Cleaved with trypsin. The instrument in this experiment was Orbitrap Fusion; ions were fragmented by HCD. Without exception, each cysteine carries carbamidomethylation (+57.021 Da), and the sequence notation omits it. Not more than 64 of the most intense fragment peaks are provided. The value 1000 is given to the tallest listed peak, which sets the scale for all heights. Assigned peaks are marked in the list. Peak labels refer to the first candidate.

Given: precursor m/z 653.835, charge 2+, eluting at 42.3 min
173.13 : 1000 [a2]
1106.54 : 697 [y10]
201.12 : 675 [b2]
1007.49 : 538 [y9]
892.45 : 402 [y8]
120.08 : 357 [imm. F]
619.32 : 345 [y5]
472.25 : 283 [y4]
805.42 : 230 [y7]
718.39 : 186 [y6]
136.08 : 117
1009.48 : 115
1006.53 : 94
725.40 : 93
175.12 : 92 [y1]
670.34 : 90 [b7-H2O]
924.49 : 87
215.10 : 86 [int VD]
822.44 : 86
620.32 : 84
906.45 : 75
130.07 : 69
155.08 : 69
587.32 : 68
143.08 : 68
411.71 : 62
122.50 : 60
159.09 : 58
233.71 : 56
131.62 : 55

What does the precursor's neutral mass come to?
Using (m/z − 1.00728) × 2, the mass is 1305.655 Da.

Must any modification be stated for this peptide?
No reportable modification.

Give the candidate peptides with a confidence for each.
1. TVVDSSVFPAER [99%]

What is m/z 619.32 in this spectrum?
m/z 619.32 corresponds to y5, i.e. the last 5 residues (FPAER), charge 1+.

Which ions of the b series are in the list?
b2.

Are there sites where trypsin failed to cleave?
There are none.